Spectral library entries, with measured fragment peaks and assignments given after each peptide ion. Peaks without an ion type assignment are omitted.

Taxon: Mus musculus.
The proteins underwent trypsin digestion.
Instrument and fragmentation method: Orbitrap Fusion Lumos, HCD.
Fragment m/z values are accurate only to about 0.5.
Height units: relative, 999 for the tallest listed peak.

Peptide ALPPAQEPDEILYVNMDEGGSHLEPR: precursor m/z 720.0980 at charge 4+
157.1 174 a2 or y1-H2O
175.2 230 y1
272.2 999 y2
401.3 232 y3
514.3 169 y4
548.9 281 y10++
614.6 328 y11++
651.5 150 y5
671.6 363 y12++
802.7 246 y14++
852.5 305 y8
981.5 284 y9
982.5 182 y9 13C
1048.4 169 b10
1096.5 229 y10
1097.5 167 y10 13C
Confidence: 0.99

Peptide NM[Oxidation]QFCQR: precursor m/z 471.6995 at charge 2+
175.2 287 y1
245.2 160 b2-NH3
262.1 292 b2
286.2 116 y2-NH3
303.3 153 y2
406.2 694 y3
407.3 179 y3 13C
519.3 217 b4-H2O
520.3 92 b4-H2O 13C
553.3 999 y4
554.2 243 y4 13C
664.3 392 y5-NH3
665.3 125 y5-NH3 13C
681.3 734 y5
682.3 216 y5 13C
Confidence: 0.99